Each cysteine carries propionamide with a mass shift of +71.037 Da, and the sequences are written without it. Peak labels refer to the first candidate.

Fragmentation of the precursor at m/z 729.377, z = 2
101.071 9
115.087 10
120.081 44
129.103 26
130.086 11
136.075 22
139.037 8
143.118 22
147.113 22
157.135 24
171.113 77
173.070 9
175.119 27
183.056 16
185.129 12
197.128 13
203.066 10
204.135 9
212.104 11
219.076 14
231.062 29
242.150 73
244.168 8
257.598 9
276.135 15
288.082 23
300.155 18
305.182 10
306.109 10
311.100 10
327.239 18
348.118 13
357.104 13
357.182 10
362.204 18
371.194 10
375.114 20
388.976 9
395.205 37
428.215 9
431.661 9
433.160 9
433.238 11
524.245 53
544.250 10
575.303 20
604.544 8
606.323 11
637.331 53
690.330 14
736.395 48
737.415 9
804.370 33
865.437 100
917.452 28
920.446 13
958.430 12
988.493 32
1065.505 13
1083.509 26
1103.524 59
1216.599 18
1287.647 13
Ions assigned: y1 at 147.113 | y5 at 575.303 | y6 at 690.330 | y7 at 804.370 | y8 at 917.452 | y9 at 988.493 | y10 at 1103.524 | y11 at 1216.599 | y12 at 1287.647 | b2 at 171.113 | b3 at 242.150 | y1-H2O at 129.103 | y1-NH3 at 130.086 | b9-H2O at 865.437 | a2 at 143.118 | AID internal at 300.155 | AAID internal at 371.194
ID: VAAIDALNDGELQ(+0.98)K, 95%
Matched intensity: 42%; From protein: Heat shock 70kD protein binding protein (ST13, A7E3S8); Precursor neutral mass: 1456.739 Da

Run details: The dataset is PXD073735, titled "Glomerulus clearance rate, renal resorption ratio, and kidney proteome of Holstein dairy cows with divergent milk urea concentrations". The sample was taken from Bos taurus. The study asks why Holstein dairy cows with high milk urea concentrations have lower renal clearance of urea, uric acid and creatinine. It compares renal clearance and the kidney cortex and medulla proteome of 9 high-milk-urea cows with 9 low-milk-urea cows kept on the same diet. Experimental condition: strain: German Holstein; material: kidney cortex and medulla; medium: total mixed ration, 15% crude protein. Proteolysis: trypsin. Recorded on Q Exactive HF.